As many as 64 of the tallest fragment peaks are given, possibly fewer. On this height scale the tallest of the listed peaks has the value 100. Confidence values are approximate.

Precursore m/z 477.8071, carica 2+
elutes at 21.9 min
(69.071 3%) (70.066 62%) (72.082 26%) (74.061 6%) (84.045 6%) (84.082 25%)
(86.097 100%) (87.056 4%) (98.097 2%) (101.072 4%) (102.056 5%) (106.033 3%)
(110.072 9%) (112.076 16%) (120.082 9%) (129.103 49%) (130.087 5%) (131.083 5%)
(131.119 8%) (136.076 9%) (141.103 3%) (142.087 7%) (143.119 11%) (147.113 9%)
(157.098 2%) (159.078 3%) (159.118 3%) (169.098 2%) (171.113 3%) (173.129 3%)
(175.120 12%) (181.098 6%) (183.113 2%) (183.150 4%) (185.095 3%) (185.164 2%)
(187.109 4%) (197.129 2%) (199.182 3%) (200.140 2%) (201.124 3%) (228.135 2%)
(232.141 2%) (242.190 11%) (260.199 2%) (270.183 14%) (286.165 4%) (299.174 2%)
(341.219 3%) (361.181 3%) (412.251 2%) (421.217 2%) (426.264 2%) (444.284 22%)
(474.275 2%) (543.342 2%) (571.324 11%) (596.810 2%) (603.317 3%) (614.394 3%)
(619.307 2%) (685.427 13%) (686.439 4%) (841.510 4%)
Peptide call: [Formyl]-IKAAVPSIK
Est. probability: 55%
Alternative assignments: IK[Formyl]AAVPSIK - 35%
The fragments leave the site open.
Protein match: Phosphoglycerate kinase 1 (PGK1, P00558); Location: 40-48
Peak annotations (first sequence):
70.066 imm P
72.082 imm V
84.082 imm K-NH3
86.097 imm L/I
129.103 y1-H2O
130.087 y1-NH3
142.087 b1
143.119 internal AV-CO
147.113 y1
157.098 internal PS-CO
171.113 internal AV
173.129 internal SI-CO
183.113 internal SI-H2O
185.095 internal PS
197.129 internal VP
200.140 internal KA
201.124 internal SI
242.190 a2
260.199 y2
270.183 b2
341.219 b3
412.251 b4
444.284 y4
614.394 y6
685.427 y7

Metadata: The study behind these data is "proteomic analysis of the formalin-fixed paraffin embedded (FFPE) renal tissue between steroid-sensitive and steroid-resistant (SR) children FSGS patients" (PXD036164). The sample is from Homo sapiens. Experimental condition: material: kidney biopsy, formalin-fixed paraffin-embedded; clinical group: focal segmental glomerulosclerosis (children). Protease used: trypsin. These are HCD spectra acquired on Q Exactive HF.